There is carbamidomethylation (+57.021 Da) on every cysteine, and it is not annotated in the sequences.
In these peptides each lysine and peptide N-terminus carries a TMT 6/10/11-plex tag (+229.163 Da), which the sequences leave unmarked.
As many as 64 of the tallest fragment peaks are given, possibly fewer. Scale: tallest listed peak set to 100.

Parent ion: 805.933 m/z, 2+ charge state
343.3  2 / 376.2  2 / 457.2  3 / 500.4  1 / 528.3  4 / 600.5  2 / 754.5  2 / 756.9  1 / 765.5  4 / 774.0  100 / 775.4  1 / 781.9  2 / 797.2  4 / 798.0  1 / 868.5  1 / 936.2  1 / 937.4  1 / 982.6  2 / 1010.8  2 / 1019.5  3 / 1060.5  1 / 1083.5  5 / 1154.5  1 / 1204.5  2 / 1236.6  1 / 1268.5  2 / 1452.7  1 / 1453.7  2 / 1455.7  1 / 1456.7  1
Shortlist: {"LNAPENGYM(ox)K": "90%"}
Calculated mass: 1609.8540 Da; Share of listed intensity explained: 14%; Cleavages seen: 5 of 9; Measured neutral mass: 1609.851 Da
Matched peaks: {"376.2": "y1", "1083.5": "y7", "1268.5": "y9", "343.3": "b1", "457.2": "b2", "528.3": "b3", "868.5": "b6", "797.2": "precursor-18^2+"}

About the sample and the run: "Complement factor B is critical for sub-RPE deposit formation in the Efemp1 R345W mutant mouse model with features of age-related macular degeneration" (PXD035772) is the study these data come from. Species sampled: Mus musculus. The protease used was trypsin. MS instrument: Orbitrap Fusion Lumos | fragmentation: CID. The fragment scans are low resolution (about ±0.5 m/z).